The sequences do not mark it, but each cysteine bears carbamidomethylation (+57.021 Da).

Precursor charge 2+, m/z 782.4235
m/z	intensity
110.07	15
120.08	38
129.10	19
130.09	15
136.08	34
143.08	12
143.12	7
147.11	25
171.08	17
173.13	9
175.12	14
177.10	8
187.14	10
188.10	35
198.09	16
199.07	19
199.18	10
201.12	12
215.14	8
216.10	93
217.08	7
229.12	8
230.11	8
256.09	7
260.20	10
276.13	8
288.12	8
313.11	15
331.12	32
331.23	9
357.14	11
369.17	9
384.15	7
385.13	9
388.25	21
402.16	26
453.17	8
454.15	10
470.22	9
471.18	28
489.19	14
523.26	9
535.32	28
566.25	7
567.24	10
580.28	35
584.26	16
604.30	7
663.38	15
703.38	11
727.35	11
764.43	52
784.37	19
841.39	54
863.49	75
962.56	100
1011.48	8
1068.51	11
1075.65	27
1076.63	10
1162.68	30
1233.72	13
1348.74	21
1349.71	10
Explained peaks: imm F (120.08), y1-H2O+ (129.10), y1-NH3+ (130.09), y1+ (147.11), internal SI-CO (173.13), a2+ (188.10), b2-H2O+ (198.09), b2-NH3+ (199.07), internal SI (201.12), b2+ (216.10), internal TD (217.08), internal TQ (230.11), y2+ (260.20), internal QF (276.13), internal TDA (288.12), b3-H2O+ (313.11), b3+ (331.12), y3+ (331.23), b4-H2O+ (384.15), b4-NH3+ (385.13), y4+ (388.25), b4+ (402.16), b5-H2O+ (471.18), b5+ (489.19), y5+ (535.32), b6-H2O+ (584.26), y6+ (663.38), y7+ (764.43), y8+ (863.49), y9+ (962.56), y10+ (1075.65), y11+ (1162.68), y12+ (1233.72), y13+ (1348.74)
Candidates:
1. NTDASIVVTQFGAIK | confident
Elemental formula: C69H114N18O23
Explained intensity: 68%
Backbone bonds with an ion: 13 of 14
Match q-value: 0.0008
Neutral mass: 1562.832 Da

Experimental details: Species listed for the study: Dictyostelium discoideum and Salmonella enterica subsp. enterica serovar Typhimurium str. 14028S. The sample: fraction: gel slice 5. Peptides were generated by digestion with trypsin. Mass spectrometer: Q Exactive. Fragmentation method: HCD.